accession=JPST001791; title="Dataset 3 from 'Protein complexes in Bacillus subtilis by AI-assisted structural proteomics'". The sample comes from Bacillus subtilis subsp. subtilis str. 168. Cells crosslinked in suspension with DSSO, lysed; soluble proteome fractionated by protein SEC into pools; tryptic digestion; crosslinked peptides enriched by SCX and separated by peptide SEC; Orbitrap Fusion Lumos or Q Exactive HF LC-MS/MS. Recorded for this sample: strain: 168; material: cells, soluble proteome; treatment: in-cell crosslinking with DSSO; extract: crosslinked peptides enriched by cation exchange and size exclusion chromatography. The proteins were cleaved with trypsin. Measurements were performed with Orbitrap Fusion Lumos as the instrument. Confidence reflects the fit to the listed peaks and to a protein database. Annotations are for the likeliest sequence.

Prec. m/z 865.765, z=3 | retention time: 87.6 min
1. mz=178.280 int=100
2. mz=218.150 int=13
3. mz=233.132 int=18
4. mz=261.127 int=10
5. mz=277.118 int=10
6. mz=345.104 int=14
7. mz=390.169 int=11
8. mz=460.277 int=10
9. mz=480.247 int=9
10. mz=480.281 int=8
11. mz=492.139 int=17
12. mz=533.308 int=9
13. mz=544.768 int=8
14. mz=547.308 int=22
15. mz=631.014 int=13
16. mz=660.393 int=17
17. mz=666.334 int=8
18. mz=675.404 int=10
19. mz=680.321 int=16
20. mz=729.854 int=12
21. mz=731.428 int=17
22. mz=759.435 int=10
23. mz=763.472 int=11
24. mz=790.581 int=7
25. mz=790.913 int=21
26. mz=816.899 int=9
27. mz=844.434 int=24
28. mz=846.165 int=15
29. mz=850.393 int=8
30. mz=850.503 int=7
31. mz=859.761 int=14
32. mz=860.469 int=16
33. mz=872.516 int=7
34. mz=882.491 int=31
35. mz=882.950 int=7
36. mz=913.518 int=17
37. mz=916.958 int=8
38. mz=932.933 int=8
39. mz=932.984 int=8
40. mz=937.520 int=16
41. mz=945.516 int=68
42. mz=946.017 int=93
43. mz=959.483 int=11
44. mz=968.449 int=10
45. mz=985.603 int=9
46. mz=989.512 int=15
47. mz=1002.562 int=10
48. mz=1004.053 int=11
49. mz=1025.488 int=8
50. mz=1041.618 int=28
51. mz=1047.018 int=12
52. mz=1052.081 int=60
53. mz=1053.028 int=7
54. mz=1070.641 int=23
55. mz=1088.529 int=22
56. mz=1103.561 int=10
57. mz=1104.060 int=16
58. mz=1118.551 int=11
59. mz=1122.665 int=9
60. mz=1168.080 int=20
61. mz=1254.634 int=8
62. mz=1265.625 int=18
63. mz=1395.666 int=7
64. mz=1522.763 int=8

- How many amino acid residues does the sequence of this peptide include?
  22 amino acid residues.

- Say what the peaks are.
  218.150 [y(2)], 460.277 [y(4)], 547.308 [y(5)], 660.393 [y(6)], 731.428 [y(7)], 860.469 [y(8)], 989.512 [y(9)], 1118.551 [y(10)], 1265.625 [y(11)], 959.483 [b(8)], 480.247 [b(8)^2], 1088.529 [b(9)], 544.768 [b(9)^2], 932.933 [b(15)^2], 968.449 [b(16)^2], 844.434 [p-64^3], 859.761 [p-18^3], 390.169 [internal-M(ox)LE]

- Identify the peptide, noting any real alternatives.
  KM(ox)LELDNVELEFEEEALSEIAK
How sure: 0.99
Runners-up: none in contention

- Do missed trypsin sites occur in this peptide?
  Missed after K1; count 1.

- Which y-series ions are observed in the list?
  y2, y4, y5, y6, y7, y8, y9, y10 and y11.

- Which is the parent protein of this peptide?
  ATP-dependent Clp protease ATP-binding subunit ClpX (clpX, P50866), residues 333 to 354.